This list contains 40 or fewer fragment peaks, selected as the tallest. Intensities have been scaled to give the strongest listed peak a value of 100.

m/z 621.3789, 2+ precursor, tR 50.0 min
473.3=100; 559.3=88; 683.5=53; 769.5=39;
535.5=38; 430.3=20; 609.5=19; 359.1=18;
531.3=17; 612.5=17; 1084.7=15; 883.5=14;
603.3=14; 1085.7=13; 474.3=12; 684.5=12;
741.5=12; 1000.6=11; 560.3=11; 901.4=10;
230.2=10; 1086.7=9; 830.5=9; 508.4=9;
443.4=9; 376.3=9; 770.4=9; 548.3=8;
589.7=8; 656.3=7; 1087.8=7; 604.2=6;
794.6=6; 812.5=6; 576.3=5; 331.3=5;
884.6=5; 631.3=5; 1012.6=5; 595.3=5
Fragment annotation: 331.3 = a1 | 359.1 = b1 | 376.3 = y1 | 430.3 = b2 | 473.3 = y2 | 474.3 = y2 M+1 | 531.3 = a3 | 559.3 = b3 | 560.3 = b3 M+1 | 612.5 = p-H2O^2+ | 656.3 = b4 | 683.5 = y4 | 684.5 = y4 M+1 | 741.5 = a5 | 769.5 = b5 | 770.4 = b5 M+1 | 794.6 = y5-H2O | 812.5 = y5 | 883.5 = y6 | 884.6 = y6 M+1
Matches:
1) (tmt)-EAEPIPK(tmt): very strong, 99%
Modifications: a TMT 6/10/11-plex tag on the N-terminus and a TMT 6/10/11-plex tag on K7
Calculated mass: 1240.7433 Da
Mass error: -0.0 ppm
Cleavages seen: 6 of 6
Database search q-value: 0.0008
Protein: Triple functional domain protein (TRIO, O75962)
Residues: 2405-2411
Species: Homo sapiens
Residues whose order the peaks leave open: none

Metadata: Biological source: Homo sapiens. Live SH-SY5Y cells treated with probe (5 µM) ± competitor (25 µM) 30 min; lysis, CuAAC click to biotin-azide, MeOH/CHCl3 precipitation, reduction/alkylation, streptavidin enrichment, on-bead trypsin digestion, TMT labelling, fractionation; Orbitrap Fusion Lumos. Conditions of this sample: strain: SH-SY5Y; material: cell lysate; extract: streptavidin enrichment of probe-labelled proteins. The proteins underwent trypsin digestion. Mass spectrometer Orbitrap Fusion Lumos, fragmentation CID. Fragments were measured at unit resolution, so match them within 0.5 m/z.